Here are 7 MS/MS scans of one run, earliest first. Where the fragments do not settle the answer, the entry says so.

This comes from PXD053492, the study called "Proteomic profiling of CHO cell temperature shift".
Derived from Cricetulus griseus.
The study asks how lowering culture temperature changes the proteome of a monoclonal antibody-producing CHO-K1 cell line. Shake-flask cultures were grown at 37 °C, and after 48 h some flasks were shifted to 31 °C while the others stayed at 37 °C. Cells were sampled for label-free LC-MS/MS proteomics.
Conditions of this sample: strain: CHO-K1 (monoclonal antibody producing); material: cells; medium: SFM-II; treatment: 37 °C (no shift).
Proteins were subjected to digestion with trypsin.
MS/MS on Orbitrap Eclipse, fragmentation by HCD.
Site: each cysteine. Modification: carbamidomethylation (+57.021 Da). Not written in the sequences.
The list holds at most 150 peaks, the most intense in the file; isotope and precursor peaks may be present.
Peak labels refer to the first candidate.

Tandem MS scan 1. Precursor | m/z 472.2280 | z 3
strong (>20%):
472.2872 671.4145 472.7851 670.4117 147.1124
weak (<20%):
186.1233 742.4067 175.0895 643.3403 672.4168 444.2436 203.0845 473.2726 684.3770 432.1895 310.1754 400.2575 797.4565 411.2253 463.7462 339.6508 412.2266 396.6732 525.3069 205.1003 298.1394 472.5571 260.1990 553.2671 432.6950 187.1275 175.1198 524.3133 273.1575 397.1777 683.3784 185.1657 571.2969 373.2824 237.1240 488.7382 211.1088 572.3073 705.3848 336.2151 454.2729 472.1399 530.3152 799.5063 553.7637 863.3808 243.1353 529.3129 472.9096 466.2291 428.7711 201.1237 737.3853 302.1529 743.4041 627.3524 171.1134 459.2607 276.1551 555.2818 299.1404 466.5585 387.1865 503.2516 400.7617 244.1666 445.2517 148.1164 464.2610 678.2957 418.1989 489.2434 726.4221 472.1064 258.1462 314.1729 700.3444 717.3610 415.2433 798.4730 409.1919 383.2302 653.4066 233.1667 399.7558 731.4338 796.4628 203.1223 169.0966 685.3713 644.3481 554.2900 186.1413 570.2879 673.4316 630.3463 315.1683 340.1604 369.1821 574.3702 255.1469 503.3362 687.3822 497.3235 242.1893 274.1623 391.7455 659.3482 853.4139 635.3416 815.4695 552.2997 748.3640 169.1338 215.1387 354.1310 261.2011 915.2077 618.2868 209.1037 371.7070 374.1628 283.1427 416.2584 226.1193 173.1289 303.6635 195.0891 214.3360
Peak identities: 147.1124 -> y1 | 148.1164 -> y1 isotope | 205.1003 -> b3++ | 211.1088 -> y3-H2O++ | 276.1551 -> b2-H2O | 303.6635 -> y5-NH3++ | 310.1754 -> y2 | 339.6508 -> b6++ | 396.6732 -> b7++ | 397.1777 -> b7++ isotope | 409.1919 -> b3 | 418.1989 -> y7-NH3++ | 432.1895 -> b8++ | 432.6950 -> b8++ isotope | 466.2291 -> prec-H2O+++ | 488.7382 -> b9++ | 489.2434 -> b9++ isotope | 552.2997 -> y4 | 678.2957 -> b6 | 737.3853 -> y6 | 863.3808 -> b8
Best match: HRDPGDNALEYK (99%)
Mods: none | Matched intensity: 13% | Bond coverage: 7 of 11 | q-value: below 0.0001 | Order not shown by the fragments: H1-D3, P4-D6
Looks chimeric with: SGKPAELLK, 2+, precursor 471.78. Ions: 273.1575 -> b3 | 373.2824 -> y3 | 570.2879 -> b6 | 670.4117 -> y6

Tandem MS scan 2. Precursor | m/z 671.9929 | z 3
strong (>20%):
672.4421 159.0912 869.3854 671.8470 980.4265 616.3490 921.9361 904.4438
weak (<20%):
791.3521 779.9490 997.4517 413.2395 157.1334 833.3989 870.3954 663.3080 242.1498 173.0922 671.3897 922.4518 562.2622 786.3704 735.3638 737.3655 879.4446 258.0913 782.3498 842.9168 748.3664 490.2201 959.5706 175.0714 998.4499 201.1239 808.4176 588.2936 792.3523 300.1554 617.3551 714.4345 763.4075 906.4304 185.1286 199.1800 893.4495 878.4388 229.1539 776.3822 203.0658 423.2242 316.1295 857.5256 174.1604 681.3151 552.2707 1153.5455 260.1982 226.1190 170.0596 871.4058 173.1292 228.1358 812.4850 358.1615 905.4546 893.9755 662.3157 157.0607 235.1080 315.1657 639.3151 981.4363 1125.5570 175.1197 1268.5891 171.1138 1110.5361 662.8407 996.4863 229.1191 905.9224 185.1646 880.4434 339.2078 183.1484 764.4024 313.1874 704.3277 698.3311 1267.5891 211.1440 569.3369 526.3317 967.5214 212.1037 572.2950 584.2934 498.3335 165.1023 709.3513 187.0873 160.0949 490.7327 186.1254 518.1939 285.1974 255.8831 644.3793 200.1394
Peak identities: 242.1498 -> b2 | 423.2242 -> y3 | 490.2201 -> y8-H2O++ | 552.2707 -> y4 | 662.3157 -> b5 | 663.3080 -> y5-H2O | 681.3151 -> y5 | 782.3498 -> y6 | 791.3521 -> b6 | 792.3523 -> b6 isotope | 869.3854 -> y7 | 870.3954 -> y7 isotope | 871.4058 -> y7 2nd isotope | 904.4438 -> b7 | 905.4546 -> b7 isotope | 980.4265 -> y8-NH3 | 981.4363 -> y8-NH3 isotope | 997.4517 -> y8 | 998.4499 -> y8 isotope | 1110.5361 -> y9
Best match: LQQYEEIIQSTEEFEK (99%)
Mods: none | Matched intensity: 23% | Bond coverage: 10 of 15 | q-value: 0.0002 | Taxon: Cricetulus griseus | Order not shown by the fragments: L1-Q2, Q3-E5, F14-K16

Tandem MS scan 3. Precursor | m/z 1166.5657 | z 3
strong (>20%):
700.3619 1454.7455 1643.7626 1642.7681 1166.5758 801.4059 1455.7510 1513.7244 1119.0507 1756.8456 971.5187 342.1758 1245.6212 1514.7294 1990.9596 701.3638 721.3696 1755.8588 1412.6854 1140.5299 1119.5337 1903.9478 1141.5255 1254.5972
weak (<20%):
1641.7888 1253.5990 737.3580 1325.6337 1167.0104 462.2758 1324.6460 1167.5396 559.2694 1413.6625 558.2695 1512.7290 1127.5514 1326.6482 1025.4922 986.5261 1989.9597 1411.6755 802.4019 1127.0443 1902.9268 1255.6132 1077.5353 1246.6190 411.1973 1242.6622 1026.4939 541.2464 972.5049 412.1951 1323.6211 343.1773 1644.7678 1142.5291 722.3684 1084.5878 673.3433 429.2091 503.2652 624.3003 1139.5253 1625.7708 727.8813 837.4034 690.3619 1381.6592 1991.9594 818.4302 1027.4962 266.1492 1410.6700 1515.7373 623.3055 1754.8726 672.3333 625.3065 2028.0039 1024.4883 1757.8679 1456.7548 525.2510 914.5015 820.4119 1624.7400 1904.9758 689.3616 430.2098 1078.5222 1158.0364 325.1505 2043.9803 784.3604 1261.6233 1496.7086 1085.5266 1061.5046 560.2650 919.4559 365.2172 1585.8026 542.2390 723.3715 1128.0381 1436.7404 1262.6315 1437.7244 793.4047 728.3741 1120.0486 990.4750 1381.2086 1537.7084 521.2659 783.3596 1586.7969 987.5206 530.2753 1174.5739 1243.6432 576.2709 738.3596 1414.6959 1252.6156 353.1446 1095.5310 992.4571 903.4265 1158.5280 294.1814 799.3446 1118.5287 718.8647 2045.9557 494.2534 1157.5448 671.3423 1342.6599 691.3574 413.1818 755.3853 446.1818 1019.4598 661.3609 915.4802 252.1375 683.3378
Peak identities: 266.1492 -> PPA internal | 294.1814 -> PVP internal | 342.1758 -> y6-NH3++ | 365.2172 -> PAPV internal | 525.2510 -> b6 | 683.3378 -> y6-NH3 | 700.3619 -> y6 | 701.3638 -> y6 isotope | 718.8647 -> y14-H2O++ | 721.3696 -> b8 | 722.3684 -> b8 isotope | 723.3715 -> b8 2nd isotope | 727.8813 -> y14++ | 793.4047 -> y15++ | 801.4059 -> y7 | 802.4019 -> y7 isotope | 818.4302 -> b9 | 914.5015 -> y8 | 919.4559 -> b10 | 971.5187 -> y9 | 1077.5353 -> b12 | 1078.5222 -> y21++ | 1084.5878 -> y10 | 1118.5287 -> y22-NH3++ | 1127.0443 -> y22++ | 1127.5514 -> y22++ isotope | 1166.5758 -> prec+++ | 1174.5739 -> b13 | 1242.6622 -> y12 | 1245.6212 -> b14 | 1246.6190 -> b14 isotope | 1252.6156 -> y25-H2O++ | 1261.6233 -> y25++ | 1324.6460 -> b15-H2O | 1342.6599 -> b15 | 1436.7404 -> y14-H2O | 1437.7244 -> y14-NH3 | 1454.7455 -> y14 | 1455.7510 -> y14 isotope | 1456.7548 -> y14 2nd isotope | 1513.7244 -> y31-H2O++ | 1585.8026 -> y15 | 1586.7969 -> y15 isotope | 2043.9803 -> b22
Best match: GAMPPAPVPTGTPAPPGPATM[Oxidation]MPDGTLGLTPPTTER (75%); else GAMPPAPVPTGTPAPPGPATMM[Oxidation]PDGTLGLTPPTTER (10%)
Taxon: Cricetulus griseus

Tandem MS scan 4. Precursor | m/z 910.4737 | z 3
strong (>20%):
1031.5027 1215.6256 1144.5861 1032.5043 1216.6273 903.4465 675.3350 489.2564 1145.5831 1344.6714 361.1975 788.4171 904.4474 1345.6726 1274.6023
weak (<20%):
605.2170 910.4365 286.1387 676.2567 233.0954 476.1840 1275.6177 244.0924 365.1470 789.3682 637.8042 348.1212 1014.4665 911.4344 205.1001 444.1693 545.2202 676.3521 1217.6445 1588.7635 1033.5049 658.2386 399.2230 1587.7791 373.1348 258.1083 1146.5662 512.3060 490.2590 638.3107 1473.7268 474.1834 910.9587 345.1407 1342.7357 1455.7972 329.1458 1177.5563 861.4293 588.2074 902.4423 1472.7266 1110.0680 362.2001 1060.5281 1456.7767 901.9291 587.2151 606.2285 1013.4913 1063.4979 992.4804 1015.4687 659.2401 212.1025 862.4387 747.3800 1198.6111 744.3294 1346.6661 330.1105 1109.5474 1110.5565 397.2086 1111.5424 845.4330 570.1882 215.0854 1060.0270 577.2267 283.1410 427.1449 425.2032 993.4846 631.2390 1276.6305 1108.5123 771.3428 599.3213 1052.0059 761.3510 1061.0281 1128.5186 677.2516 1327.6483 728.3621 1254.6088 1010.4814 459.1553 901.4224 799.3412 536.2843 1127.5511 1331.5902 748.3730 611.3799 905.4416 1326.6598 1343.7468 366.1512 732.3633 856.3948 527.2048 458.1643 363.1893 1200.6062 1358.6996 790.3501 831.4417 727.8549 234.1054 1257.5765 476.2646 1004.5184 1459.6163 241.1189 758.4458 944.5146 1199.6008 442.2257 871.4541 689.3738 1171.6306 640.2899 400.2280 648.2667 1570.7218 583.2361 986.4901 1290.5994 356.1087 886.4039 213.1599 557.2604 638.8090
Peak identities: 286.1387 -> b3 | 363.1893 -> y3 | 399.2230 -> b4 | 400.2280 -> b4 isotope | 476.2646 -> y4 | 512.3060 -> b5 | 611.3799 -> b6 | 637.8042 -> y12++ | 638.3107 -> y12++ isotope | 638.8090 -> y12++ 2nd isotope | 676.3521 -> y6 | 747.3800 -> y7 | 758.4458 -> b7 | 861.4293 -> y8 | 862.4387 -> y8 isotope | 986.4901 -> y18++ | 992.4804 -> y9 | 993.4846 -> y9 isotope | 1060.0270 -> y19++ | 1060.5281 -> y19++ isotope | 1061.0281 -> y19++ 2nd isotope | 1063.4979 -> y10 | 1109.5474 -> y20++ | 1177.5563 -> y11 | 1257.5765 -> y12-NH3 | 1274.6023 -> y12 | 1342.7357 -> b12 | 1343.7468 -> b12 isotope | 1455.7972 -> b13
Best match: DAVLLVFVNKQDLPNAMNAAEITDK (90%)
Mods: none | Matched intensity: 12% | Bond coverage: 15 of 24 | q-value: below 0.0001 | Taxon: Cricetulus griseus | Order not shown by the fragments: D1-V3, V8-D12, A20-E21, T23-K25
Looks chimeric with: MTDQEAIQDLWQWR, 2+, precursor 910.42. Ions: 233.0954 -> b2 | 348.1212 -> b3 | 361.1975 -> y2 | 489.2564 -> y3 | 675.3350 -> y4 | 676.2567 -> b6 | 788.4171 -> y5 | 903.4465 -> y6 | 1031.5027 -> y7 | 1144.5861 -> y8 | 1215.6256 -> y9 | 1331.5902 -> b11 | 1344.6714 -> y10 | 1472.7266 -> y11

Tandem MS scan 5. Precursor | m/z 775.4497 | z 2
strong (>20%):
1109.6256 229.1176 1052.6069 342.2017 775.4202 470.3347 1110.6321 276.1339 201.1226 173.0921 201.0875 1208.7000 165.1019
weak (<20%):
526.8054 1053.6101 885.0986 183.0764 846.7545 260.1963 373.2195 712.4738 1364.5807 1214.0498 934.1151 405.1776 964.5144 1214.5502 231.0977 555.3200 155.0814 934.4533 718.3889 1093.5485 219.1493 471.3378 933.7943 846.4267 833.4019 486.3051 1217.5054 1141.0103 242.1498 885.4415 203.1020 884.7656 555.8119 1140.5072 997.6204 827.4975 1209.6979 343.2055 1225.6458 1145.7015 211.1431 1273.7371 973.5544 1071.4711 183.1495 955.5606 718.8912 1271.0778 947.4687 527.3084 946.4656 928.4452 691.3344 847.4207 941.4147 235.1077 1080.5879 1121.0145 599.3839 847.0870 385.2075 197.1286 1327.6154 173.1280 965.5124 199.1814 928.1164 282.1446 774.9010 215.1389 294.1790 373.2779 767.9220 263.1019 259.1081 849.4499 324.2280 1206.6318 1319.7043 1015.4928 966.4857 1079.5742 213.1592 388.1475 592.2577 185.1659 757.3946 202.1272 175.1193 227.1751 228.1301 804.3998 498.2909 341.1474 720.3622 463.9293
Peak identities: 175.1193 -> y1 | 201.1226 -> a2 | 202.1272 -> a2 isotope | 229.1176 -> b2 | 341.1474 -> PGAD internal | 342.2017 -> b3 | 343.2055 -> b3 isotope | 373.2195 -> y3 | 486.3051 -> y4 | 498.2909 -> b5 | 526.8054 -> y10++ | 527.3084 -> y10++ isotope | 555.3200 -> y11++ | 599.3839 -> y5 | 712.4738 -> y6 | 827.4975 -> y7 | 955.5606 -> y9 | 1052.6069 -> y10 | 1053.6101 -> y10 isotope | 1109.6256 -> y11 | 1110.6321 -> y11 isotope | 1208.7000 -> y12 | 1209.6979 -> y12 isotope
Best match: DLLVGPGADLLLTPR (99%)
Mods: none | Matched intensity: 38% | Bond coverage: 11 of 14 | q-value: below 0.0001 | Taxon: Cricetulus griseus | Order not shown by the fragments: D1-L2, G7-A8, T13-P14
Looks chimeric with: FQEFSDIVIPLIK, 2+, precursor 774.93. Ions: 260.1963 -> y2 | 276.1339 -> b2 | 373.2779 -> y3 | 405.1776 -> b3 | 470.3347 -> y4 | 1273.7371 -> y11

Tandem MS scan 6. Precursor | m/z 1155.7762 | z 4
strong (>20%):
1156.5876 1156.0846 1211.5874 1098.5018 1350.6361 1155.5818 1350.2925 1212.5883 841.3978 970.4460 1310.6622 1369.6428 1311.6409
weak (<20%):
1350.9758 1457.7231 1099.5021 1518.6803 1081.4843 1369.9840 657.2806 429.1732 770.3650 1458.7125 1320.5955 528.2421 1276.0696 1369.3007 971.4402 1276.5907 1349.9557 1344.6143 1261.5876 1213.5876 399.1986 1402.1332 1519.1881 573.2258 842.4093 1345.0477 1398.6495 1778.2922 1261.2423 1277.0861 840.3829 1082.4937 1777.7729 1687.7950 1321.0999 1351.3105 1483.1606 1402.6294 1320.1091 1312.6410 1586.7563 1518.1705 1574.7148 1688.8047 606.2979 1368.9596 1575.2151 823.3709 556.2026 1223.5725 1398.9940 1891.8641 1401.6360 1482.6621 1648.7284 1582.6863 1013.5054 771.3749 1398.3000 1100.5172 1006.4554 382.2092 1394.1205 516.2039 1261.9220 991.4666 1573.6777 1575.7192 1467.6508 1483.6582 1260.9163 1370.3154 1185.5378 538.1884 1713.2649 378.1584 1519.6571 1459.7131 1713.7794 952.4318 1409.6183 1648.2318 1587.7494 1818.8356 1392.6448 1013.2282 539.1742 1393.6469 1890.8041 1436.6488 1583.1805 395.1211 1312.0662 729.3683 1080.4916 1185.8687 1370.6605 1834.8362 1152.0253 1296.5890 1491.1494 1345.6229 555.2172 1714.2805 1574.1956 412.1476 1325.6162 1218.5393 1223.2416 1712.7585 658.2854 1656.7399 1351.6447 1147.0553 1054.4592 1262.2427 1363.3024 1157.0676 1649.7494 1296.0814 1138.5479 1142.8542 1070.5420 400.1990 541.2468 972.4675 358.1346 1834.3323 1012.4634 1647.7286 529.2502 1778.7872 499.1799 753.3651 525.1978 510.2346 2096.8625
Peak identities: 358.1346 -> NQD internal | 382.2092 -> PGLN internal | 399.1986 -> y3 | 400.1990 -> y3 isotope | 412.1476 -> b4-NH3 | 429.1732 -> b4 | 499.1799 -> b5-NH3 | 510.2346 -> y4-H2O | 516.2039 -> b5 | 525.1978 -> YMTE internal | 528.2421 -> y4 | 529.2502 -> y4 isotope | 541.2468 -> y9-NH3++ | 555.2172 -> b6-H2O | 556.2026 -> b6-NH3 | 573.2258 -> b6 | 606.2979 -> y10++ | 657.2806 -> y5 | 658.2854 -> y5 isotope | 729.3683 -> y12++ | 770.3650 -> y6 | 771.3749 -> y6 isotope | 823.3709 -> b9-NH3 | 840.3829 -> b9 | 841.3978 -> y7 | 952.4318 -> y8-H2O | 970.4460 -> y8 | 991.4666 -> y16++ | 1012.4634 -> y25+++ | 1080.4916 -> y9-H2O | 1081.4843 -> y9-NH3 | 1082.4937 -> y9-NH3 isotope | 1098.5018 -> y9 | 1099.5021 -> y9 isotope | 1211.5874 -> y10 | 1212.5883 -> y10 isotope | 1213.5876 -> y10 2nd isotope | 1218.5393 -> y20-H2O++ | 1260.9163 -> y31+++ | 1261.2423 -> y31+++ isotope | 1261.5876 -> y31+++ 2nd isotope | 1261.9220 -> y31+++ 3rd isotope | 1276.0696 -> y21++ | 1310.6622 -> y11 | 1320.1091 -> b24++ | 1325.6162 -> b13 | 1344.6143 -> y22++ | 1349.9557 -> y34+++ | 1350.2925 -> y34+++ isotope | 1350.6361 -> y34+++ 2nd isotope | 1350.9758 -> y34+++ 3rd isotope | 1368.9596 -> y35+++ | 1369.3007 -> y35+++ isotope | 1369.6428 -> y35+++ 2nd isotope | 1369.9840 -> y35+++ 3rd isotope | 1392.6448 -> b25-H2O++ | 1401.6360 -> b25++ | 1402.1332 -> b25++ isotope | 1402.6294 -> b25++ 2nd isotope | 1457.7231 -> y12 | 1482.6621 -> y24++ | 1483.1606 -> y24++ isotope | 1483.6582 -> y24++ 2nd isotope | 1518.1705 -> y25++ | 1518.6803 -> y25++ isotope | 1519.1881 -> y25++ 2nd isotope | 1573.6777 -> b28-NH3++ | 1586.7563 -> y13 | 1587.7494 -> y13 isotope | 1687.7950 -> y14 | 1688.8047 -> y14 isotope | 1712.7585 -> y28++ | 1713.2649 -> y28++ isotope | 1713.7794 -> y28++ 2nd isotope | 1714.2805 -> y28++ 3rd isotope | 1818.8356 -> y15
Best match: ANQDSGPGLNLEEFIAFEHPEEVDYMTEFVIQEALEEHDK (99%)
Mods: none | Matched intensity: 57% | Bond coverage: 24 of 39 | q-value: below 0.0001 | Order not shown by the fragments: A1-D4, P7-L9, N10-E12, F14-I15, F17-E18, P20-D24, H38-K40

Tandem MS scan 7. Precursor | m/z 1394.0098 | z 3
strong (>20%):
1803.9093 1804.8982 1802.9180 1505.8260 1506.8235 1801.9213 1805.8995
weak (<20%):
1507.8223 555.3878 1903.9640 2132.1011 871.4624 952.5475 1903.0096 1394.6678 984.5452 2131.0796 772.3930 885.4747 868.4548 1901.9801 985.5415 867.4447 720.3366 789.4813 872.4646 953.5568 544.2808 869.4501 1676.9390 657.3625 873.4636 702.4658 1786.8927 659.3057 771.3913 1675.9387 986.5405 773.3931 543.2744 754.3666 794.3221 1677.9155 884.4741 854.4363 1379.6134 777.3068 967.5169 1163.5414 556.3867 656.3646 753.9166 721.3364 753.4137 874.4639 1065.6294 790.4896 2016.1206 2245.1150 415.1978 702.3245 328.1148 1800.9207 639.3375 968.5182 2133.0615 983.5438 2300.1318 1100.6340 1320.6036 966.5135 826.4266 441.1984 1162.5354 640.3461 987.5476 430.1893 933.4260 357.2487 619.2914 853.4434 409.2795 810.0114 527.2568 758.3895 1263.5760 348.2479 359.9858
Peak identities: 328.1148 -> PDD internal | 409.2795 -> PVVI internal | 415.1978 -> b3 | 441.1984 -> IPDD internal | 555.3878 -> y5 | 556.3867 -> y5 isotope | 619.2914 -> b5 | 659.3057 -> PEGEFV internal | 702.3245 -> b6-H2O | 702.4658 -> y6 | 720.3366 -> b6 | 721.3364 -> b6 isotope | 753.4137 -> y13++ | 753.9166 -> y13++ isotope | 789.4813 -> y7 | 790.4896 -> y7 isotope | 952.5475 -> y8 | 953.5568 -> y8 isotope | 1065.6294 -> y9 | 1505.8260 -> y13 | 1506.8235 -> y13 isotope | 1507.8223 -> y13 2nd isotope | 1675.9387 -> y15 | 1676.9390 -> y15 isotope
Best match: DIWFGTPEGEFVSM[Oxidation]GVISDGNSYGIPDDLLYSFPVVIK (90%)
Mods: oxidation on M14 | Matched intensity: 29% | Bond coverage: 10 of 37 | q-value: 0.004 | Taxon: Cricetulus griseus | Order not shown by the fragments: D1-W3, F4-G5, P7-Y23, G24-I25, P26-L29, P34-K38